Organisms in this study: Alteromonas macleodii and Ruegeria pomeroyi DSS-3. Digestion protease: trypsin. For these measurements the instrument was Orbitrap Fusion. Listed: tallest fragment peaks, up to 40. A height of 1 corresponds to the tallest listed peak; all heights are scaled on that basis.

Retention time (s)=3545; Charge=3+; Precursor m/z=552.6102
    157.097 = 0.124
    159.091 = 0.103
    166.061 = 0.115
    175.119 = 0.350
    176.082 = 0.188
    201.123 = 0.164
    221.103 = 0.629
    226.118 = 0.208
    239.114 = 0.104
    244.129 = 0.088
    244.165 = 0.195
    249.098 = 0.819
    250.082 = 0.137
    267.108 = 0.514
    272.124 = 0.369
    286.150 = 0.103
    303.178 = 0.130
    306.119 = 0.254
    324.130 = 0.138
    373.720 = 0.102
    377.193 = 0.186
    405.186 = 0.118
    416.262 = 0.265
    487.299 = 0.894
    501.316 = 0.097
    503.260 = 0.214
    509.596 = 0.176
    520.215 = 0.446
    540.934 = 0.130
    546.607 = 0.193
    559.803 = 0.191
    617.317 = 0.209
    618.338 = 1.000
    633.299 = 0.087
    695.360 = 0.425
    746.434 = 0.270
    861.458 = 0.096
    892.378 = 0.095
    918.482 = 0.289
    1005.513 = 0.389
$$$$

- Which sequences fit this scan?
    EHGVDLSGDKMALQR (99%)

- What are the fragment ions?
  y5: 618.34
y4: 487.30
b2-H2O: 249.10
b2: 267.11
b5-H2O: 520.22
y13++: 695.36
y9: 1005.51
GVD internal: 272.12
y1: 175.12
y8: 918.48
y6: 746.43
y3: 416.26
b3-H2O: 306.12
y9++: 503.26
y11++: 617.32
precursor-H2O+++: 546.61
y10++: 559.80
y14+++: 509.60
LS internal: 201.12
b3: 324.13
y2: 303.18
GV internal: 157.10
b4-H2O: 405.19
a2: 239.11
y2-NH3: 286.15
y6++: 373.72
y7: 861.46
b9-H2O: 892.38
DK internal: 244.13
b6-H2O: 633.30